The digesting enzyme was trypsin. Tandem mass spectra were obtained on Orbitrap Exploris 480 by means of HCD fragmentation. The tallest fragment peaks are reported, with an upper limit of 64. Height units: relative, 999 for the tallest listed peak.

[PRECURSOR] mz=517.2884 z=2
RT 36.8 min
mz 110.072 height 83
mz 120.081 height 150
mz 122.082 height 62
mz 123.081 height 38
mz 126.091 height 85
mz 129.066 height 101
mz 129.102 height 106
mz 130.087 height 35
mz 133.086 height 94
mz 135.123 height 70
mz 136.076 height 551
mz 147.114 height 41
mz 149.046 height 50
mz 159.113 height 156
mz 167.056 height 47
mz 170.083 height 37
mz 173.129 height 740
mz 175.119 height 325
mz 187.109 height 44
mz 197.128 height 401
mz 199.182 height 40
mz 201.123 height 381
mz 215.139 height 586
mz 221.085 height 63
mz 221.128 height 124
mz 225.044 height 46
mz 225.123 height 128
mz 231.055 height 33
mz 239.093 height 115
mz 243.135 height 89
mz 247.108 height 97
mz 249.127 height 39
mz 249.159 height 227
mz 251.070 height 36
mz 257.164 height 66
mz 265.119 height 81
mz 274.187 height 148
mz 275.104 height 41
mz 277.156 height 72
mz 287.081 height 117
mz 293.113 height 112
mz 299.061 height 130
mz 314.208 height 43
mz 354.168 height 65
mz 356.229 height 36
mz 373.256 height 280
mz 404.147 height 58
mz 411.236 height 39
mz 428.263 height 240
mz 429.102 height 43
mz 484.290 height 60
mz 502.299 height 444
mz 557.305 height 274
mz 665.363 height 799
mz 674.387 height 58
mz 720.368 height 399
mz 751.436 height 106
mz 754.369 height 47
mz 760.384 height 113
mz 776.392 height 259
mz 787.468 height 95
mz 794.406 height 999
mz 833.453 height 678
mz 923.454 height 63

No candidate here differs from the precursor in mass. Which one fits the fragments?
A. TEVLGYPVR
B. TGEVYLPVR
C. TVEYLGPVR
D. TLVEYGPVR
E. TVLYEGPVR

E - TVLYEGPVR. A count of matched b and y ions gives 3 for A, 3 for B, 6 for C, 7 for D and 9 for E.

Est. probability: 0.99
Peak annotations:
m/z 175.119: y1 +R
m/z 274.187: y2 +V
m/z 428.263: y4 +GP
m/z 557.305: y5 +E
m/z 720.368: y6 +Y
m/z 833.453: y7 +L
m/z 201.123: b2 +TV
m/z 314.208: b3 +L
m/z 760.384: b7
m/z 257.164: y2-NH3
m/z 411.236: y4-NH3
m/z 173.129: a2
m/z 136.076: imm Y